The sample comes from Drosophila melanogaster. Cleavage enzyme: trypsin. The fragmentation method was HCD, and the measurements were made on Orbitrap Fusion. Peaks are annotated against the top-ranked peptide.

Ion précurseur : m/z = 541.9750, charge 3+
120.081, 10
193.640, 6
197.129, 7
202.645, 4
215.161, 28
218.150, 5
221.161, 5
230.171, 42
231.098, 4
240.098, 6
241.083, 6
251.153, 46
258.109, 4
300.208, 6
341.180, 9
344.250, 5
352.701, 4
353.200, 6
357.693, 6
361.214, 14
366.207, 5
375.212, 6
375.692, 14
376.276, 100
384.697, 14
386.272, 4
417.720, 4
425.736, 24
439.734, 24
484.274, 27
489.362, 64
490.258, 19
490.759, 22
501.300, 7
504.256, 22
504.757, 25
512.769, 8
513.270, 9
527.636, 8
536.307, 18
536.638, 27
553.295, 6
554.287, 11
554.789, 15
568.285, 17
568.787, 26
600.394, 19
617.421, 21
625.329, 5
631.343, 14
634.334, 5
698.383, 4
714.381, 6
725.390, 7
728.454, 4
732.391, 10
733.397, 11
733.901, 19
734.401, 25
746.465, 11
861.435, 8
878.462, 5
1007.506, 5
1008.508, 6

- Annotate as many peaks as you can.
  {"120.081": "F immonium", "193.640": "b1 2+", "230.171": "whole tag", "231.098": "int. TE", "240.098": "int. EQ-H2O", "251.153": "b2 2+", "258.109": "int. EQ", "366.207": "b4-H2O 2+", "375.212": "b4 2+", "376.276": "y1", "386.272": "b1", "439.734": "b5 2+", "484.274": "b2-NH3", "489.362": "y2", "501.300": "b2", "504.256": "b6 2+", "504.757": "b6 2+ isotope", "536.307": "parent-NH3 3+", "536.638": "parent-NH3 3+ isotope", "568.285": "b7 2+", "600.394": "y3-NH3", "617.421": "y3", "631.343": "b3-NH3", "728.454": "y4-H2O", "732.391": "b4-NH3", "746.465": "y4", "861.435": "b5-NH3", "878.462": "b5", "1007.506": "b6", "1008.508": "b6 isotope"}

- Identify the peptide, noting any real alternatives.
  [TMT6plex]-RDFTEEQLK[TMT6plex]
Confidence: 0.99

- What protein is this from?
  Muscle-specific protein 20 (Mp20, P14318), residues 143 to 151.

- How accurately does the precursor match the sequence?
  That is an error of -0.1 ppm, since the calculated m/z is 541.9751.